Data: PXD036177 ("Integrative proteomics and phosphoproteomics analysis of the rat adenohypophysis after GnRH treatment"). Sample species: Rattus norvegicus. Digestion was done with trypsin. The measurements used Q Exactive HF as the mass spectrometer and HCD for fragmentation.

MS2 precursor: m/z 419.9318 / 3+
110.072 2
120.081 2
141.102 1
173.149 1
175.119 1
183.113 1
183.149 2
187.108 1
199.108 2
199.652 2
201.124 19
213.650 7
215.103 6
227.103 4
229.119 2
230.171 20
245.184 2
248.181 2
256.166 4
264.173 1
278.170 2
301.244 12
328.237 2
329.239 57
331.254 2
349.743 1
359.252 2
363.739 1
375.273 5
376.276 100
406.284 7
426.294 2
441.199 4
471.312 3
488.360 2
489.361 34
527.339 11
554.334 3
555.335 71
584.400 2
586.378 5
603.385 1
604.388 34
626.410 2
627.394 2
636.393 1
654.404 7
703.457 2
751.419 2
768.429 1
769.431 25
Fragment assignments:
ion	m/z
y1	376.276
y2	489.361
y2^2	245.184
y3	604.388
y4	703.457
y5^3	278.170
b1	329.239
b2	426.294
b3	555.335
b4	654.404
b5	769.431
y1-NH3	359.252
y3-H2O	586.378
b4-H2O	636.393
b5-H2O	751.419
a1	301.244
a3	527.339
a4	626.410
internal VD-CO	187.108
internal PE-CO	199.108
internal EV-CO	201.124
internal VD	215.103
internal PE	227.103
internal EV	229.119
internal PEVD	441.199
intact tag	230.171
Peptide: (tmt)-VPEVDIK(tmt) [99%]
Elemental formula: C52[13C]8H102N10[15N]2O16; Calculated monoisotopic mass: 1256.7746 Da; Precursor error: -0.8 ppm; Share of listed intensity explained: 88%; Cleavages seen: 6 of 6; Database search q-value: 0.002; Observed mass: 1256.774 Da; Order not shown by the fragments: none